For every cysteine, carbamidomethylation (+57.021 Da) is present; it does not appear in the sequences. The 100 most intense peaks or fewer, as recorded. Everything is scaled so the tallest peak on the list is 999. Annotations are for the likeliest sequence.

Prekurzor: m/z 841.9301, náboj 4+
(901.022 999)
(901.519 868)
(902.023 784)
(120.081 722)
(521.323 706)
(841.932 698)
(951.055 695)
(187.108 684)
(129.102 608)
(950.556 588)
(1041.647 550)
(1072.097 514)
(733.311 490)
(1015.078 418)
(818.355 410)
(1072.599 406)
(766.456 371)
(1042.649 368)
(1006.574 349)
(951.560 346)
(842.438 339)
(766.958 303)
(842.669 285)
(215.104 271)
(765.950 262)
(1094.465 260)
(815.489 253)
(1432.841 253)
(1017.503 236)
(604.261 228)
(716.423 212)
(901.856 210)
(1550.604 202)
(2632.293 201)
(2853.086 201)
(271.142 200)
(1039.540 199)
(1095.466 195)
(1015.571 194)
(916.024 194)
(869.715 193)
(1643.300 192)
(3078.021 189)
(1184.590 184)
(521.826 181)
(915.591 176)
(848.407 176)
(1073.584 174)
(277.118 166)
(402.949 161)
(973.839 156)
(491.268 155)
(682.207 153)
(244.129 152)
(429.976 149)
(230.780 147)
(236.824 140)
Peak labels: [(1041.647, "y(9)+"), (521.323, "y(9)++"), (716.423, "y(12)++"), (765.950, "y(13)++"), (815.489, "y(14)++"), (901.022, "y(16)++"), (950.556, "y(17)++"), (1015.078, "y(18)++"), (1072.097, "y(19)++"), (215.104, "b(2)+"), (818.355, "b(8)+"), (1094.465, "b(10)+"), (733.311, "b(13)++"), (1006.574, "y(18)-NH3++"), (187.108, "a(2)+"), (841.932, "parent++++"), (244.129, "int KN(+0.98)"), (271.142, "int VGN"), (277.118, "int EF"), (120.081, "imm F"), (521.826, "y(9)++ M+1"), (766.456, "y(13)++ M+1"), (766.958, "y(13)++ M+2"), (901.519, "y(16)++ M+1"), (902.023, "y(16)++ M+2"), (951.055, "y(17)++ M+1"), (951.560, "y(17)++ M+2"), (1015.571, "y(18)++ M+1"), (1042.649, "y(9)+ M+1"), (1072.599, "y(19)++ M+1"), (1095.466, "b(10)+ M+1")]
Rank 1: DVSKN(+0.98)GSEFEQNEVGNVVFKDPIAREKSKL - 80%
Measured neutral mass: 3363.691 Da

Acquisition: The material is from Trichoplusia ni. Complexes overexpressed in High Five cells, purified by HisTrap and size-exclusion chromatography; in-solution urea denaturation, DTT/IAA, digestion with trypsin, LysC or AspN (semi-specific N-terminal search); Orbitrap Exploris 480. Conditions of this sample: strain: High Five cells; material: purified recombinant human UBR4/KCMF1/CALM1 complex with copurified insect proteins; extract: HisTrap affinity and size-exclusion purification. Digestion enzyme: Asp-N. Fragmentation: HCD; instrument: Orbitrap Exploris 480.